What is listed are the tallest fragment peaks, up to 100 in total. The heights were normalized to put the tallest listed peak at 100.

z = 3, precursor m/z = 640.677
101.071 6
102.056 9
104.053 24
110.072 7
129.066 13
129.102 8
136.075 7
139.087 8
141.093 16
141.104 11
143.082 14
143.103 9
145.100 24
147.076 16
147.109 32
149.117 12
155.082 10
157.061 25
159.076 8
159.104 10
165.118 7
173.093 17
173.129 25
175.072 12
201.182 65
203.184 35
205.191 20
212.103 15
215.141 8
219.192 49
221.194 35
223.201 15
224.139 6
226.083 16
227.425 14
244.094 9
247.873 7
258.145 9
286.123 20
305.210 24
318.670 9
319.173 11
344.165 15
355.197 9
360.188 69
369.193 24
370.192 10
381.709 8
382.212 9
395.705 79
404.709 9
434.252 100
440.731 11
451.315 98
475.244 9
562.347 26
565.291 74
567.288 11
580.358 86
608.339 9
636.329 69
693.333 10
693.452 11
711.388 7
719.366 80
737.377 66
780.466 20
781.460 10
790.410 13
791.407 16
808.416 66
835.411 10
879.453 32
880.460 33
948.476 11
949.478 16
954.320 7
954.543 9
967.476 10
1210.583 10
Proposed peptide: [+304.2054]-EMATAASSSSLEK[+304.2054]
Probability: 0.99
Other candidates: none close
Elemental formula: C66[13C]14H138N20[15N]2O29S
Backbone bonds with an ion: 11 of 12
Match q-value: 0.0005
Cleavage: one end was not made by the enzyme
Ions assigned: 102.056 = imm(E), 104.053 = imm(M), 143.082 = int. AA, 147.076 = int. SS-CO, 155.082 = int. AT-H2O, 157.061 = int. SS-H2O, 159.076 = int. AS, 173.093 = int. AT, 175.072 = int. SS, 305.210 = tag ion, 434.252 = b1, 451.315 = y1, 562.347 = y2-H2O, 565.291 = b2, 580.358 = y2, 608.339 = a3, 636.329 = b3, 693.452 = y3, 719.366 = b4-H2O, 737.377 = b4, 780.466 = y4, 790.410 = b5-H2O, 808.416 = b5, 879.453 = b6, 880.460 = b6 iso1, 948.476 = b7-H2O, 954.543 = y6

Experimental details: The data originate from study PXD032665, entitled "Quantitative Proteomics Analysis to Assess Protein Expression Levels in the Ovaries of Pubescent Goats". The origin of the sample is Capra hircus. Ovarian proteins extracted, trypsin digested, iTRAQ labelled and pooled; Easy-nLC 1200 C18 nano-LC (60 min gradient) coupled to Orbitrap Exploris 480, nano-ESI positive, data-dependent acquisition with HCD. Sample conditions: strain: Anhui white goat; material: ovary; itraq mix: prepubertal and pubertal ovaries. Proteins were subjected to digestion with trypsin.